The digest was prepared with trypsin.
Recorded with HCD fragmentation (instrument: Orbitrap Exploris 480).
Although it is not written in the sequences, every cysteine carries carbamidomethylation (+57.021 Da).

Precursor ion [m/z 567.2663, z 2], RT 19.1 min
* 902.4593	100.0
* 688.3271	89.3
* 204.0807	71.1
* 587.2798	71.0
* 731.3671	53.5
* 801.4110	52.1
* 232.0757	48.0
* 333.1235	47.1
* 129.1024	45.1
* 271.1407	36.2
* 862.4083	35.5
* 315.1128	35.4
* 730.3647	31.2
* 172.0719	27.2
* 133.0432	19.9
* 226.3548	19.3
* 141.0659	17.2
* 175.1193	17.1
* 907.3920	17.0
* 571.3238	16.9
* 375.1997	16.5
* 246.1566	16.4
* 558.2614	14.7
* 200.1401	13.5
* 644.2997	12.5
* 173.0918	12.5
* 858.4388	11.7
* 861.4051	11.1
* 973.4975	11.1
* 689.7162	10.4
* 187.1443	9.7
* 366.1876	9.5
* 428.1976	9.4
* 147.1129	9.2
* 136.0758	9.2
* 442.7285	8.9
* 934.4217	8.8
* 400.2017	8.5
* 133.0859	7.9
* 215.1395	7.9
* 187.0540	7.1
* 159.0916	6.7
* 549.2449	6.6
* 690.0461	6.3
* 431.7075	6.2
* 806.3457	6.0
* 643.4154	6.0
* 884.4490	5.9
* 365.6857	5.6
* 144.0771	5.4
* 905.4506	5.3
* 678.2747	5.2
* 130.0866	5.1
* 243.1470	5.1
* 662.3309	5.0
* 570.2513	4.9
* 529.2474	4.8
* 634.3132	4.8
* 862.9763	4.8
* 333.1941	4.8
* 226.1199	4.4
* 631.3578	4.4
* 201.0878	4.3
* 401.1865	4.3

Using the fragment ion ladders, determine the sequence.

The precursor is at m/z 567.2663, its charge is 2+, and its neutral mass is 1132.518 Da.

y ladder, read from the C-terminal end, beginning with water plus a proton (19.018):
y1 175.1193: +156.1015 = R
y2 246.1566: +71.0373 = A
y3 375.1997: +129.0431 = E
y5 587.2798: +212.0801 = possibly D + P
y6 688.3271: +101.0473 = T
y7 801.4110: +113.0839 = L/I
y8 902.4593: +101.0483 = T
y9 973.4975: +71.0382 = A
Final y -> MH+: 160.03 = C(+57.02)

b ladder (N-terminus first), start = proton (1.007):
b2 232.0757: +231.0684 = possibly A + C(+57.02)
b3 333.1235: +101.0478 = T

Together the steps give CATLT[gap 212.0801]EAR, with each open stretch written as its mass. Any L could be I.

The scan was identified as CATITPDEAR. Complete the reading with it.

PD weighs 212.080, for the gap of 212.0801.
Its calculated mass is 1132.518 Da, and the precursor gives 1132.518.

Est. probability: 99%
Labelled peaks: 133.0432 a1+; 173.0918 int. AT; 175.1193 y1+; 187.1443 int. TI-CO; 201.0878 int. EA; 204.0807 a2+; 215.1395 int. TI; 232.0757 b2+; 246.1566 y2+; 315.1128 b3-H2O+; 333.1235 b3+; 375.1997 y3+; 428.1976 b4-H2O+; 442.7285 y8-H2O++; 529.2474 b5-H2O+; 558.2614 prec-H2O++; 570.2513 y5-NH3+; 587.2798 y5+; 688.3271 y6+; 801.4110 y7+; 884.4490 y8-H2O+; 902.4593 y8+; 973.4975 y9+